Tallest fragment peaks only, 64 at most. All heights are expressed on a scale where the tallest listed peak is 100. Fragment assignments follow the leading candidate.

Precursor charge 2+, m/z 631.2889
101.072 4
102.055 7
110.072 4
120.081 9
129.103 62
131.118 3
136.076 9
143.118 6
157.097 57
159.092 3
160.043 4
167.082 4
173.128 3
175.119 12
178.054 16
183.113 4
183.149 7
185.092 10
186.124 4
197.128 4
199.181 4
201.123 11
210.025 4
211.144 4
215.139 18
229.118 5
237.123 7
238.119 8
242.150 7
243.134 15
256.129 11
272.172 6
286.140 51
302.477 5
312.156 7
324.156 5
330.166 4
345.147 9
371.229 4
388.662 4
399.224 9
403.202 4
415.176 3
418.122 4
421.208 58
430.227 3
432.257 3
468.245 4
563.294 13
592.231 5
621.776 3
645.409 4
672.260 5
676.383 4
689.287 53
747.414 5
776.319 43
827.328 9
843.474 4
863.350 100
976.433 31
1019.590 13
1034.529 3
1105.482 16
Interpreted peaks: 175.119 y1; 272.172 y2; 592.231 y4; 689.287 y5; 345.147 y5²⁺; 776.319 y6; 388.662 y6²⁺; 863.350 y7; 976.433 y8; 1105.482 y9; 157.097 b1; 286.140 b2; 399.224 b3; 415.176 y3-NH3; 672.260 y5-NH3; 468.245 b4-H2O; 129.103 a1; 371.229 a3; 167.082 internal SP-H2O; 173.128 internal IS-CO; 183.113 internal IS-H2O; 185.092 internal SP; 201.123 internal IS; 215.139 internal EI-CO; 243.134 internal EI; 312.156 internal EIS-H2O; 330.166 internal EIS; 418.122 internal PC[Carbamidomethyl]C[Carbamidomethyl]; 102.055 Imm-E
Proposed sequence: [Carbamyl]-IEISSPC[Carbamidomethyl]C[Carbamidomethyl]PR
Confidence: strong, 90%
Modifications: carbamylation on the N-terminus, carbamidomethylation on C7 and carbamidomethylation on C8; Calculated monoisotopic mass: 1260.5591 Da; Error: +3.3 ppm; Intensity explained: 68%; Backbone bonds with an ion: 8 of 9; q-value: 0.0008; Protein: Keratinocyte proline-rich protein (KPRP, Q5T749); Protein positions: 327-336; Species: Homo sapiens; Neutral mass: 1260.563 Da

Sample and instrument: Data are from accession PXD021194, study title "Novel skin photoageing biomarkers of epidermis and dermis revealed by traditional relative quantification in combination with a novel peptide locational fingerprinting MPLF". Sampled organism(s): Homo sapiens. Proteolytic enzyme: trypsin. The fragmentation method was HCD, and the measurements were made on Q Exactive.